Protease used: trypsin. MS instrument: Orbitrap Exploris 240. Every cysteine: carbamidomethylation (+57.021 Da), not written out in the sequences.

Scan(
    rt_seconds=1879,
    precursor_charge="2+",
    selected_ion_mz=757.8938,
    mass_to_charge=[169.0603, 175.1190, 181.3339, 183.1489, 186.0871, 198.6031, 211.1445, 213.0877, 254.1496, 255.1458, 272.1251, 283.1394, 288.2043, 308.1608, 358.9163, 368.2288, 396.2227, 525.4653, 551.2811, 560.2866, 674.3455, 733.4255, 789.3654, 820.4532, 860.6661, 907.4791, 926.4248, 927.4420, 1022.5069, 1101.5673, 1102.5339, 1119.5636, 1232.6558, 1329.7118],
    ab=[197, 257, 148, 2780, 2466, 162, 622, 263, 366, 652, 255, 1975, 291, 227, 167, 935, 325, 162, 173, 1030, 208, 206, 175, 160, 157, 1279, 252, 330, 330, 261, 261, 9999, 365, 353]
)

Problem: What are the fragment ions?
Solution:
175.1190: y1 +R
733.4255: y7
820.4532: y8 +S
907.4791: y9 +S
1022.5069: y10 +D
1119.5636: y11 +P
560.2866: y11(2+)
1232.6558: y12 +I
1329.7118: y13 +P
186.0871: b2 +AN
283.1394: b3 +P
396.2227: b4 +I
926.4248: b10
1101.5673: y11-18
1102.5339: y11-17
551.2811: y11-18(2+)
169.0603: b2-17
255.1458: a3
368.2288: a4
183.1489: int(PI-28)
211.1445: int(PI)
213.0877: int(PD)

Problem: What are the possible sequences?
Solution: ANPIPDSSGSITISR
Certainty: very high, 99%

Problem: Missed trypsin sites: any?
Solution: There are none.